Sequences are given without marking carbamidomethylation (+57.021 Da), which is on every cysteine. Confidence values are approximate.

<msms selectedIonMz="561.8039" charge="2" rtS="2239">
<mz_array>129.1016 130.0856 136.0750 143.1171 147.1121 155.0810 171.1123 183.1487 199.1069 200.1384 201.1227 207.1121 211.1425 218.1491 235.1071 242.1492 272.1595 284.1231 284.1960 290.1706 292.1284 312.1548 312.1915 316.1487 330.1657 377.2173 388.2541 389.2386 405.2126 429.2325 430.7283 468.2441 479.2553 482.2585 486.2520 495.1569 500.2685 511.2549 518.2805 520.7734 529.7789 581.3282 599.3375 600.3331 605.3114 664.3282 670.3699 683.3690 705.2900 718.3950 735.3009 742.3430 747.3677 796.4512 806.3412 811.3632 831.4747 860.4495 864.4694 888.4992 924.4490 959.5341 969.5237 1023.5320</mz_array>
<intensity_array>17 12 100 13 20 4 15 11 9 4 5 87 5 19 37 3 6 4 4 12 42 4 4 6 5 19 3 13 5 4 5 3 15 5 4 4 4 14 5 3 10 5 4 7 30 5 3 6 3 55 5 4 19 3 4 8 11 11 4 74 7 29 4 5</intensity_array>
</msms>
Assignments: 136.0750 [imm(Y)], 207.1121 [a2], 888.4992 [y8], 718.3950 [y6], 292.1284 [b3], 235.1071 [b2], 605.3114 [y5], 959.5341 [y9], 147.1121 [y1], 377.2173 [a4], 129.1016 [y1-H2O], 171.1123 [internal GI], 389.2386 [y3], 143.1171 [internal GI-CO], 130.0856 [y1-NH3], 290.1706 [y2], 831.4747 [y7], 272.1595 [y2-H2O], 316.1487 [internal SEV], 405.2126 [b4], 201.1227 [internal IS], 518.2805 [y4], 330.1657 [internal ISE], 284.1960 [internal GII], 429.2325 [internal ISEV], 312.1548 [internal ISE-H2O], 500.2685 [y4-H2O], 242.1492 [internal AGI]
Peptide: YAGIISEVE(+14.02)K
Match probability: 90%
Modifications: methylation on E9
Chemical formula: C51H83N11O17
Calculated mass: 1121.5968 Da
Error: -3.2 ppm
Matched intensity: 73%
Species: Flavobacterium johnsoniae
Residues the ladder does not order: none

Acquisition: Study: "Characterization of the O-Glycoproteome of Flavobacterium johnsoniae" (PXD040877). Material from Flavobacterium johnsoniae UW101 was analysed. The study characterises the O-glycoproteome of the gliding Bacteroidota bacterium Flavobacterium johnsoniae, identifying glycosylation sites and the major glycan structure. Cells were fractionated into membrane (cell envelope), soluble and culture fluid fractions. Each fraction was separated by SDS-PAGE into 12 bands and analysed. Recorded for this sample: strain: UW101; extract: SDS-PAGE gel bands, trypsin digest. Proteolytic enzyme: trypsin. Instrument of acquisition: Orbitrap Fusion Lumos.